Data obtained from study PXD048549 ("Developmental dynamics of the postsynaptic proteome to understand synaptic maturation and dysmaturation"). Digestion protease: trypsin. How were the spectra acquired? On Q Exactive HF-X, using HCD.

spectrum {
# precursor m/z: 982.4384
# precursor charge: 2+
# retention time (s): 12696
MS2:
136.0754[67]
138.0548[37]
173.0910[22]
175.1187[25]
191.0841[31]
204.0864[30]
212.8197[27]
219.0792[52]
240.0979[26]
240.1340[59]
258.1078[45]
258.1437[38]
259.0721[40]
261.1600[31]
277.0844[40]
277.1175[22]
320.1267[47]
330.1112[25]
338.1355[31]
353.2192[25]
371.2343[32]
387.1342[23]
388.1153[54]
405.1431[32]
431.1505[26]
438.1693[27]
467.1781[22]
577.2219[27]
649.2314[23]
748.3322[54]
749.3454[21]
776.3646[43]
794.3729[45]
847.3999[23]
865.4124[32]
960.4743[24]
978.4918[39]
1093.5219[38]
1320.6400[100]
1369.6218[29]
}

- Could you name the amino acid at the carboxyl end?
  T (threonine).

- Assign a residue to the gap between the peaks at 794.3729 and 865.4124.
  Observed 71.0395, residue mass 71.0371, matched to alanine (A).

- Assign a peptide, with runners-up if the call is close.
  EKLC[Carboxymethyl]YVALDFEQEM[Oxidation]AT (prob. 0.99)

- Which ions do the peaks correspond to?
  Y immonium: 136.0754
b2-H2O: 240.1340
int M[Oxidation]A: 219.0792
y3-H2O: 320.1267
int EQ: 258.1078
b6: 794.3729
b6-H2O: 776.3646
int EM[Oxidation]-H2O: 259.0721
int EM[Oxidation]: 277.0844
b8: 978.4918
b2: 258.1437
b9: 1093.5219
int QEM[Oxidation]: 405.1431
b7: 865.4124
y3: 338.1355
int M[Oxidation]A-CO: 191.0841
b11: 1369.6218
y5-H2O: 577.2219
int LC[Carboxymethyl]Y: 438.1693
int EQ-H2O: 240.0979
b3-H2O: 353.2192
b8-H2O: 960.4743
int QEM[Oxidation]-H2O: 387.1342
b7-H2O: 847.3999
int FE: 277.1175
y4: 467.1781
y2-H2O: 173.0910
b12++: 749.3454

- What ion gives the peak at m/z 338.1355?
  For m/z 338.1355, the assignment is y3: the last 3 residues (MAT), charge 1+.

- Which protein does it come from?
  Actin, cytoplasmic 2 (Actg1, P63260, Mus musculus), residues 214 to 229; it is shared, with other genes numbering 5.

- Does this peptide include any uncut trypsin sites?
  Yes, 1: after K2.